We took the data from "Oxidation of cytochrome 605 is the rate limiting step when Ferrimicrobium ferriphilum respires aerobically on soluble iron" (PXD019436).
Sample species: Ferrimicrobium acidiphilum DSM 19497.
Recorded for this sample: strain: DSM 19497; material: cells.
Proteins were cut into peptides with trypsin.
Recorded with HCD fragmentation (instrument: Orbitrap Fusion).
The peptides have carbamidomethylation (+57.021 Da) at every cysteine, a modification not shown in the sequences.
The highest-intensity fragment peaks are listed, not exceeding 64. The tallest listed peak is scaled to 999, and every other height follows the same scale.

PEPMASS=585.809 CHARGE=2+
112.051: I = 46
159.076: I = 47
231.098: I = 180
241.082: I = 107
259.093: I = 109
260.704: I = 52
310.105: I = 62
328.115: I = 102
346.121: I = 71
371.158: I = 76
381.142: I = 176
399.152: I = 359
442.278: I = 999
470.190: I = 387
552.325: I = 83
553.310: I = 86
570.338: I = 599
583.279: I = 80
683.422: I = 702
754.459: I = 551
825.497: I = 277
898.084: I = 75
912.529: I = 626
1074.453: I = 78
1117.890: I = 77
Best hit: EESAALQPLGR
Assignment confidence: 99%
Mods: none; Share of listed intensity explained: 88%; Protein match: 3-oxoacyl-[acyl-carrier-protein] reductase FabG (fabG2, A0A0D8FW55); Residues: 215-225; Organism: Ferrimicrobium acidiphilum; Precursor neutral mass: 1169.603 Da; Residues the ladder does not order: P8-R11
Assignments: 159.076 SA internal; 231.098 a2; 241.082 b2-18; 259.093 b2; 328.115 b3-18; 346.121 b3; 399.152 b4-18; 442.278 y4; 470.190 b5-18; 553.310 y5-17; 570.338 y5; 583.279 b6-18; 683.422 y6; 754.459 y7; 825.497 y8; 912.529 y9